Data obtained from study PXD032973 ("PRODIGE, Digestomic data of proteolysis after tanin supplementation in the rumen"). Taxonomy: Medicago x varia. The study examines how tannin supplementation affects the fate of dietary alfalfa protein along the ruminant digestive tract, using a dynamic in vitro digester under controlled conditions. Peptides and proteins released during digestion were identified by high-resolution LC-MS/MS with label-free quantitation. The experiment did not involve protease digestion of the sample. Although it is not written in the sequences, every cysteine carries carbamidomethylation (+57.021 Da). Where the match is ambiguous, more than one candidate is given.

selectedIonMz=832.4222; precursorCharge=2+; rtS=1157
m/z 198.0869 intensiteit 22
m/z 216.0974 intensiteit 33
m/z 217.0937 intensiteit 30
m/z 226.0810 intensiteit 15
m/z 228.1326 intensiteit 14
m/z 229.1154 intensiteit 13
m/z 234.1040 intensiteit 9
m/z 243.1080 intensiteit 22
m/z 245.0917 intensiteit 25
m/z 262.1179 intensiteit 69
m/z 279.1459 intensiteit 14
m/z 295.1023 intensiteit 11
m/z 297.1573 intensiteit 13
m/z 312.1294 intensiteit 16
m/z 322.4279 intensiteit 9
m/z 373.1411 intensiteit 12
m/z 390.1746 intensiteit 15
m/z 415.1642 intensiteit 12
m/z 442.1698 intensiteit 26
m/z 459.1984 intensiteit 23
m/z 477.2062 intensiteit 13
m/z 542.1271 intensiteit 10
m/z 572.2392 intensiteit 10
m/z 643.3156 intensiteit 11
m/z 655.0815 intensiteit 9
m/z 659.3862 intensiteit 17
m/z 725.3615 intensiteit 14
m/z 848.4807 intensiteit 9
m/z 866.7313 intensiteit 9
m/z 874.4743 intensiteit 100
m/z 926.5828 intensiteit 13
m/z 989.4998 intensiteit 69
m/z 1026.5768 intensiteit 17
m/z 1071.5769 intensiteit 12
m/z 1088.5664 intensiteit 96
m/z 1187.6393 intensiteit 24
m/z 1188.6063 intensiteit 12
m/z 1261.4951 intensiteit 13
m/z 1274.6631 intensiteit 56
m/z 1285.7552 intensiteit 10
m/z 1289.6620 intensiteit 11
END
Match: FNQSVVDSQGRVINT
Est. probability: 99%
Calculated mass: 1662.8325 Da; Intensity explained: 62%; Backbone bonds with an ion: 8 of 14; Neutral mass: 1662.830 Da
What each peak is: 234.10 = y2+ | 659.39 = y6+ | 874.47 = y8+ | 989.50 = y9+ | 1088.57 = y10+ | 1187.64 = y11+ | 1274.66 = y12+ | 262.12 = b2+ | 390.17 = b3+ | 477.21 = b4+ | 216.10 = y2-H2O+ | 245.09 = b2-NH3+ | 459.20 = b4-H2O+ | 228.13 = int. IN | 243.11 = int. NQ